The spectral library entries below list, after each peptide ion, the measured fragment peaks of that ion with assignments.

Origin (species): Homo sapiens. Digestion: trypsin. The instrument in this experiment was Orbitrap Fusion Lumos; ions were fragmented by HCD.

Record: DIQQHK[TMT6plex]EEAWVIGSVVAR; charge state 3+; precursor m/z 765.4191
(110.0709,0.292) [immonium H] (120.0805,0.366) (136.0755,0.217) (175.1186,0.382) [y1] (178.3285,0.354)
(201.1230,0.569) [a2] (229.1193,0.138) [b2] (230.1698,1.000) [tag ion] (277.1623,0.127) (283.1437,0.128)
(304.1290,0.245) (357.1767,0.167) [b3] (446.2367,0.155) (473.3287,0.707) (496.7566,0.176)
(531.3299,0.116) [y5] (554.7989,0.141) [b7^2] (588.3459,0.556) [y6] (595.3522,0.181) (616.3476,0.118) [int(K[TMT6plex]EE)]
(619.3228,0.354) [b8^2] (630.8732,0.213) (654.8412,0.407) [b9^2] (687.4123,0.117) (701.4285,0.660) [y7]
(732.3554,0.349) (733.8824,0.144) (747.8798,0.202) [b10^2] (753.4114,0.167) [int(HK[TMT6plex]EE)] (800.4963,0.442) [y8]
(836.9814,0.322) [y13^2] (845.4407,0.248) [b12-17^2] (849.4779,0.146) (905.5063,0.323) [y14^2] (946.4974,0.137)
(969.5407,0.165) [y15^2] (986.5753,0.428) [y9] (1057.6177,0.358) [y10] (1186.6510,0.153) [y11] (1315.6976,0.228) [y12]
Chance of being right: 99%

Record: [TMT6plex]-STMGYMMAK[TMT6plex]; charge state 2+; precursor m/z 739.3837
(110.0708,0.068) (173.1484,0.049) (175.1554,0.054) (178.3234,0.465) (178.3421,0.051)
(230.1472,0.063) (230.1689,1.000) [tag ion] (266.8187,0.047) (287.1904,0.056) (289.2061,0.085) [a1]
(317.2007,0.274) [b1] (376.2741,0.371) [y1] (386.6999,0.049) (390.2544,0.088) [a2] (418.2485,0.232) [b2]
(447.3105,0.290) [y2] (521.2939,0.074) [a3] (549.2889,0.180) [b3] (578.3510,0.271) [y3] (606.3077,0.302) [b4]
(617.3225,0.046) (709.3887,0.288) [y4] (717.3723,0.138) (730.3732,0.081) [p-18^2] (741.3735,0.248) [a5]
(769.3694,0.435) [b5] (872.4327,0.206) (900.4085,0.388) [b6] (929.4733,0.297) [y6] (1003.4478,0.054) [a7]
(1031.4495,0.243) [b7] (1060.5027,0.162) [y7] (1102.4850,0.164) [b8] (1120.4949,0.088) (1161.5491,0.194) [y8]
(1248.5978,0.213) (1319.6685,0.067) (1320.6302,0.325) (1321.6335,0.427) (1322.6359,0.645)
Chance of being right: 99%

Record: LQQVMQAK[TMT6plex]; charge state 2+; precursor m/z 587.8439
(110.0710,0.096) (120.0808,0.055) (136.0757,0.068) (148.8294,0.164) (175.1184,0.083)
(178.3350,0.182) (183.1137,0.072) (200.1390,0.152) [int(QV-28)] (225.1235,0.130) [b2-17] (228.1341,0.103) [int(QV)]
(230.1701,0.587) [tag ion] (239.1142,0.062) (240.0981,0.095) (242.1498,0.470) [b2] (257.1238,0.077) [int(QQ)]
(259.1764,0.057) (260.1046,0.069) [int(MQ)] (339.1650,0.077) (353.1835,0.073) [b3-17] (370.2083,0.291) [b3]
(376.2756,0.525) [y1] (433.2971,0.071) (447.3132,0.706) [y2] (458.2688,0.064) (469.2797,0.056) [b4]
(522.2973,0.077) (558.3438,0.204) [y3-17] (575.3726,0.506) [y3] (579.3470,0.066) (652.8915,0.064)
(689.3848,0.063) [y4-17] (706.4116,1.000) [y4] (802.9930,0.058) (803.9682,0.091) (805.4799,0.419) [y5]
(916.5146,0.126) [y6-17] (933.5375,0.286) [y6] (945.5358,0.094) (1018.5825,0.110) (1019.6044,0.141)
Chance of being right: 99%